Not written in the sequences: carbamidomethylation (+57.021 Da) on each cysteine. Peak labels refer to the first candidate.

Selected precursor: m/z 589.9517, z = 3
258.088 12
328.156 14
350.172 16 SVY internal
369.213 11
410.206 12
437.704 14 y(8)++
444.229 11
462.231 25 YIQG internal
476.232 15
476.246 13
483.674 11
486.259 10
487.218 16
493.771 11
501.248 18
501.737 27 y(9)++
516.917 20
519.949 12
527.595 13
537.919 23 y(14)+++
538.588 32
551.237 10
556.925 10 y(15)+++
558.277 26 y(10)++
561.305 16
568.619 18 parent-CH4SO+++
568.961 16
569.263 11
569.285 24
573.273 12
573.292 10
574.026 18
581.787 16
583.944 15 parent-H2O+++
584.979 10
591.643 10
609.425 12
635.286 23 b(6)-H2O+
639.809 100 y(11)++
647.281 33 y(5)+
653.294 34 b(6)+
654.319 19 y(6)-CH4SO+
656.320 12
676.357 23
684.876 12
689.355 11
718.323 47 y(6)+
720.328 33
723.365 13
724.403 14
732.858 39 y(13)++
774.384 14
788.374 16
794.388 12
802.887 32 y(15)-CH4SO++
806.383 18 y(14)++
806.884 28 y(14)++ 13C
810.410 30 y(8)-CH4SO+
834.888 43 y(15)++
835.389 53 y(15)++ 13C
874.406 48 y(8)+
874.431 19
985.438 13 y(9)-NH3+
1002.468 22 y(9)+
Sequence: VGM[+15.9949]SVYIQGVASEHM[+15.9949]K - 99%
Molecular formula: C75H122N20O25S2
Monoisotopic mass: 1766.8331 Da
Share of listed intensity explained: 57%
Backbone bonds with an ion: 9 of 15
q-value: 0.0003
Source protein: Galectin-4 (LGALS4, Q3T0D6)
Taxon: Bos taurus
Order not fixed by the main ion series: S4-V5, G9-V10, S12-K16

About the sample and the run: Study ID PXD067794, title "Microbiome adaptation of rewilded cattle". Taxon: Bos taurus. Sample conditions: material: feces; setting: rewilded free-ranging herd, forest and coastal foraging; extract: microbial cell protein, in-gel tryptic digest. Digestion was done with trypsin. Spectrometer: timsTOF Pro.